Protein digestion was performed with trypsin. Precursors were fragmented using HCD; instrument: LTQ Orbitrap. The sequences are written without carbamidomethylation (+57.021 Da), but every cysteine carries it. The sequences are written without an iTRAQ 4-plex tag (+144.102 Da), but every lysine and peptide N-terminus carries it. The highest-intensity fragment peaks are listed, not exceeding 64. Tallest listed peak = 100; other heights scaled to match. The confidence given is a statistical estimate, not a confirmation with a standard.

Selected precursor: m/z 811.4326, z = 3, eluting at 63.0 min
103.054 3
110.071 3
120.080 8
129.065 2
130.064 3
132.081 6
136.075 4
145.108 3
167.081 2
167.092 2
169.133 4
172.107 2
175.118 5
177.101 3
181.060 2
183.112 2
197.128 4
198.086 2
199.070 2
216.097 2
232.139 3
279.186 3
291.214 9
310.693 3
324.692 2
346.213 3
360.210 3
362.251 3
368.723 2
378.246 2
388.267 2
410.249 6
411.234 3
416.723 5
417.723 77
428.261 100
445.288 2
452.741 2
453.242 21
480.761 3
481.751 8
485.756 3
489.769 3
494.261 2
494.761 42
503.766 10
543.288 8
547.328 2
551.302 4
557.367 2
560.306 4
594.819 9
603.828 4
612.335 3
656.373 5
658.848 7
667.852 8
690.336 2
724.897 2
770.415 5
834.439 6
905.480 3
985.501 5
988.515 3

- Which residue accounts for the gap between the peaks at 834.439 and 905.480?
  Gap: 71.041 | Match: alanine (A) | Residue mass: 71.037

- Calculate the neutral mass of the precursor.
  2431.276 Da; that is (m/z − 1.00728) times 3.

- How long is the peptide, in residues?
  Peptide length = 20 residues.

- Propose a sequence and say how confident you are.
  - KACADATLSQITNNIDPVGR - 99%

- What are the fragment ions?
  145.108 -> intact tag; 169.133 -> PV-CO internal; 175.118 -> y1; 197.128 -> PV internal; 198.086 -> SQ-H2O internal; 216.097 -> SQ internal; 232.139 -> y2; 324.692 -> b3^2; 360.210 -> b4^2; 410.249 -> y4-H2O; 411.234 -> y4-NH3; 417.723 -> b5^2; 428.261 -> y4; 453.242 -> b6^2; 494.761 -> b7-H2O^2; 503.766 -> b7^2; 543.288 -> y5; 551.302 -> b8-H2O^2; 560.306 -> b8^2; 594.819 -> b9-H2O^2; 603.828 -> b9^2; 656.373 -> y6; 658.848 -> b10-H2O^2; 667.852 -> b10^2; 770.415 -> y7; 834.439 -> b5; 905.480 -> b6; 985.501 -> y9; 988.515 -> b7-H2O

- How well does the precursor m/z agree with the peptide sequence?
  With a calculated m/z of 811.4317, the error comes to +1.1 ppm.

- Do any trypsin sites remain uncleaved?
  The number of missed sites is 1: after K1.

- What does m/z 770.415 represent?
  That's y7 at m/z 770.415, in other words the last 7 residues (NIDPVGR), charge 1+.

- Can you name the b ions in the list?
  b3, b4, b5, b6, b7, b8, b9 and b10.